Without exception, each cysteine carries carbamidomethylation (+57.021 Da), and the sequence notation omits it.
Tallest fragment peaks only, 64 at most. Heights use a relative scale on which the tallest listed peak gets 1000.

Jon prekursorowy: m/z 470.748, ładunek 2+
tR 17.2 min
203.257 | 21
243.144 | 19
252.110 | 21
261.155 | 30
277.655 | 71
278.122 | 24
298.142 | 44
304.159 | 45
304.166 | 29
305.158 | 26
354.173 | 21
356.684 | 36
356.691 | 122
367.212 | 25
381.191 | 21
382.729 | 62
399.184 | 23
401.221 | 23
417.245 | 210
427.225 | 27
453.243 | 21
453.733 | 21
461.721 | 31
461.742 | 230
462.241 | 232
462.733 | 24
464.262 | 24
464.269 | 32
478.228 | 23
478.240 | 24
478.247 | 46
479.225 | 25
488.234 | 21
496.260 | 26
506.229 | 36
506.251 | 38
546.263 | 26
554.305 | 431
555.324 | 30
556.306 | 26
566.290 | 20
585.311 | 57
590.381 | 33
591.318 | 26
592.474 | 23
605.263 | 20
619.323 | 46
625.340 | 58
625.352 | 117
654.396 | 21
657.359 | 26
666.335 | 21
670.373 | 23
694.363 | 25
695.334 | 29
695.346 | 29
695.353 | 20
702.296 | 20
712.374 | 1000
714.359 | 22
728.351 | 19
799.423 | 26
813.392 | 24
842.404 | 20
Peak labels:
277.655,y4^2+
298.142,b3-H2O
304.159,y2
304.166,y5-H2O^2+
356.691,y6^2+
417.245,y3
461.742,p-H2O^2+
462.241,p-H2O^2+ 13C
506.229,b5-H2O
554.305,y4
619.323,b6-H2O
625.340,y5
694.363,y6-H2O
695.346,y6-NH3
712.374,y6
Candidate: EVSAHLER 99%
Elemental formula: C39H65N13O14 | Intensity explained: 65% | Cleavages seen: 5 of 7 | Protein: HEAT repeat domain-containing protein (NEF87_004405, A0ABY6HX82) | Taxon: Candidatus Lokiarchaeum | Order not shown by the fragments: E1-V2, E7-R8

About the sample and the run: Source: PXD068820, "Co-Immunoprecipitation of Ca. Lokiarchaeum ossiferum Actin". Species of origin: Candidatus Lokiarchaeum ossiferum. Experimental condition: material: formaldehyde-crosslinked cell lysate; treatment: IgG beads (control); extract: immunoprecipitation, on-bead digest. Protein cleavage by trypsin. MS used: timsTOF HT.